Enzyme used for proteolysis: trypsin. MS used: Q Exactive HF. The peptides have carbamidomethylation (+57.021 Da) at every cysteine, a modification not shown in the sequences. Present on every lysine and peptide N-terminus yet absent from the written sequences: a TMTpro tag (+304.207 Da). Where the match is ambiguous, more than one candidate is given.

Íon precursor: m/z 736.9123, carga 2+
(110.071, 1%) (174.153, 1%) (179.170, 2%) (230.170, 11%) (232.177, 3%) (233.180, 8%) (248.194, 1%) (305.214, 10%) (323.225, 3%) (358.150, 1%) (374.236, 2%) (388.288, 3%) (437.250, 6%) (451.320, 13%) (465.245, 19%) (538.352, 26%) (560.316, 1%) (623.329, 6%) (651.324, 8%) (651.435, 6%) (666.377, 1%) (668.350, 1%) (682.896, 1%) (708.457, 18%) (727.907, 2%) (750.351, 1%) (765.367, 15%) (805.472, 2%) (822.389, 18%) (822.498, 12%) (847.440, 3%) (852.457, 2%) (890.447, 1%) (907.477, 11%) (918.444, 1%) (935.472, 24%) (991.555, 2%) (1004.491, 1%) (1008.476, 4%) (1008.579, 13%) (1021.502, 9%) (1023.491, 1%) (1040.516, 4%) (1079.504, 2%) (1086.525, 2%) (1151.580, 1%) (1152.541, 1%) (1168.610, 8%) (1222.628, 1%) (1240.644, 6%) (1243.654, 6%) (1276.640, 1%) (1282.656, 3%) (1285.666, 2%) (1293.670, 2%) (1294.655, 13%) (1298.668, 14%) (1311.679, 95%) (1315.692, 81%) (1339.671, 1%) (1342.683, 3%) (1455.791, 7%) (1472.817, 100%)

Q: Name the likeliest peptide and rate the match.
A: CWNGISK
ID confidence: 99%

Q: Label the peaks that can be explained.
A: whole tag = 305.214, int(WNG) = 358.150, a1 = 437.250, y1 = 451.320, b1 = 465.245, y2 = 538.352, a2 = 623.329, b2 = 651.324, y3 = 651.435, y4 = 708.457, prec-H2O++ = 727.907, b3 = 765.367, y5-NH3 = 805.472, b4 = 822.389, y5 = 822.498, a5 = 907.477, b5-NH3 = 918.444, b5 = 935.472, y6-NH3 = 991.555, b6-H2O = 1004.491, y6 = 1008.579, prec = 1472.817